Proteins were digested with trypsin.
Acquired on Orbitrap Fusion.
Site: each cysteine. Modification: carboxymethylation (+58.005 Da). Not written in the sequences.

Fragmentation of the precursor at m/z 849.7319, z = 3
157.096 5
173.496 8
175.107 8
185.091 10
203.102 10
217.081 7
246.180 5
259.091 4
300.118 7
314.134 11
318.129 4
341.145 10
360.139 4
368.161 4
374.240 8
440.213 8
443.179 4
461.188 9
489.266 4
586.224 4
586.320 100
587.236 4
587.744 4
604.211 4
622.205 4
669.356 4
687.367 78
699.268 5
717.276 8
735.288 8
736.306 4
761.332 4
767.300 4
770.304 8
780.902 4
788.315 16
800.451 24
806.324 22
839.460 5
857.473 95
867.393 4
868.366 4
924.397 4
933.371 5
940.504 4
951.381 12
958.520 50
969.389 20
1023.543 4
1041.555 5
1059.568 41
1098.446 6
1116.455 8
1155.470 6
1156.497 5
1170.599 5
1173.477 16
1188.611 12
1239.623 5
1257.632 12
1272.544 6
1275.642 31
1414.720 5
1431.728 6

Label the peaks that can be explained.
246.18: y2 +VK; 374.24: y3 +Q; 489.27: y4 +D; 586.32: y5 +P; 687.37: y6 +T; 800.45: y7 +L; 857.47: y8 +G; 958.52: y9 +T; 1059.57: y10 +T; 1188.61: y11 +E; 1275.64: y12 +S; 1431.73: y14 +GV; 203.10: b2 +TT; 461.19: b4 +EE; 622.21: b5 +C; 735.29: b6 +L; 806.32: b7 +A; 969.39: b8 +Y; 1116.46: b9 +F; 1173.48: b10 +G; 1272.54: b11 +V; 669.36: y6-18; 839.46: y8-18; 940.50: y9-18; 1041.56: y10-18; 1170.60: y11-18; 1257.63: y12-18; 780.90: y15-18^2; 185.09: b2-18; 314.13: b3-18; 443.18: b4-18; 717.28: b6-18; 788.32: b7-18; 951.38: b8-18; 1098.45: b9-18; 1155.47: b10-18; 175.11: a2; 157.10: GV internal; 217.08: SE internal; 259.09: EE internal; 300.12: SET-18 internal; 318.13: SET internal; 341.15: PDQ internal; 360.14: TEE internal; 368.16: YFG internal; 440.21: PDQV internal

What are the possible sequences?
{"TTEECLAYFGVSETTGLTPDQVK": "99%"}

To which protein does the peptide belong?
Calcium-transporting ATPase (ATP2A1, A0A8D1AY45), residues 8 to 30; it is shared, with other genes numbering 4.